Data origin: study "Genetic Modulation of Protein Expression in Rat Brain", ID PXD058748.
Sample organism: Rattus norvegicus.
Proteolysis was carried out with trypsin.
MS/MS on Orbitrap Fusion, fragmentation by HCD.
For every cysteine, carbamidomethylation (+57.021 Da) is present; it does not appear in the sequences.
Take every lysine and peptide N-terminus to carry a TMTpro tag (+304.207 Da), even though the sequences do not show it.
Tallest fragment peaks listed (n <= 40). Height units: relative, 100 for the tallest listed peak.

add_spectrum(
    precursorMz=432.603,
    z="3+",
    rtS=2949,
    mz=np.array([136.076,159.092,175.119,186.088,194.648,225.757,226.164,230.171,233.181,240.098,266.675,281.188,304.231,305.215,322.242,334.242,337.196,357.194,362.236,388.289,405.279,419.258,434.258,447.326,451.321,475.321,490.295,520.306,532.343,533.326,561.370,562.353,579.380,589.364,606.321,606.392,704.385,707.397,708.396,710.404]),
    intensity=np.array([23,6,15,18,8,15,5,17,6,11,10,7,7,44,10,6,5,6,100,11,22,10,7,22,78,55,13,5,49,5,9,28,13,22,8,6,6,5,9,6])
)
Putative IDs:
- GLGGQQK (confidence 0.99)
Theoretical neutral mass: 1294.7854 Da | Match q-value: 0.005 | Protein match: Sodium-driven chloride bicarbonate exchanger (Slc4a10, Q80ZA5) | Location: 286-292 | Precursor neutral mass: 1294.787 Da | Residues the ladder does not order: none
Ion assignments: internal GQ at 186.088, y1++ at 226.164, tag ion at 305.215, a1 at 334.242, b1 at 362.236, a2 at 447.326, y1 at 451.321, b2 at 475.321, b3 at 532.343, y2-H2O at 561.370, y2-NH3 at 562.353, y2 at 579.380, b4 at 589.364